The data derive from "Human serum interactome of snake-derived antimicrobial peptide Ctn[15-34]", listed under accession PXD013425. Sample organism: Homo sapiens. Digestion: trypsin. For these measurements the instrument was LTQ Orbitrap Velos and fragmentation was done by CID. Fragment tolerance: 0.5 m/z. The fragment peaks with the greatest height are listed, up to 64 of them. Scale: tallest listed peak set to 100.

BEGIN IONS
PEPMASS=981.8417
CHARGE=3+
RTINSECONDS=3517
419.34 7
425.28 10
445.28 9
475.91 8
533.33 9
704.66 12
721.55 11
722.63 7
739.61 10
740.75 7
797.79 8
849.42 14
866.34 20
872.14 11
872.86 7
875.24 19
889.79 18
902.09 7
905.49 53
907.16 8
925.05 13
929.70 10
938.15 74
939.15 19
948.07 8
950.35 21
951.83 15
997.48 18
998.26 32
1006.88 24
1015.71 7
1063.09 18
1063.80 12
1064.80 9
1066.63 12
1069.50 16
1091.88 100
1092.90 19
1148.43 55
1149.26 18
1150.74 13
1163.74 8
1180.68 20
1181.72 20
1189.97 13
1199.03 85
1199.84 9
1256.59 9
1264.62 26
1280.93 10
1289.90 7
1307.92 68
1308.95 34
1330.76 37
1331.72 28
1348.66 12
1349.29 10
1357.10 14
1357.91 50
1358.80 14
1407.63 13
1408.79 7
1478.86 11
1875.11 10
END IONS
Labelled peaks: y(7)^2 (425.28); y(4) (445.28); y(8)^2 (475.91); y(9)^2 (533.33); y(6) (721.55); y(7) (849.42); y(23)^3 (872.14); y(15)^2 (889.79); y(24)^3 (905.49); y(16)^2 (938.15); y(8) (950.35); b(18)^2 or y(17)-H2O^2 (997.48); y(17)^2 (1006.88); y(18)^2 (1063.09); b(10) (1069.50); y(19)^2 (1091.88); y(20)^2 (1148.43); y(10) (1180.68); y(21)^2 (1199.03); y(22)^2 (1264.62); y(23)^2 (1307.92); y(24)^2 (1357.10); y(12) (1407.63); y(12) iso1 (1408.79); y(13) (1478.86); y(16) (1875.11)
Best candidate: MVVSMTLGLHPWIANIDDTQYLAAKR - high
Elemental formula: C132H211N35O37S2 | Calculated mass: 2942.5147 Da | Precursor error: -3.9 ppm | Bonds covered: 18 of 25 | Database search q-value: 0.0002 | From protein: Beta-Ala-His dipeptidase (CNDP1, Q96KN2) | Order not fixed by the main ion series: M1-V2, W12-I13, N15-I16, Y21-L22, A23-R26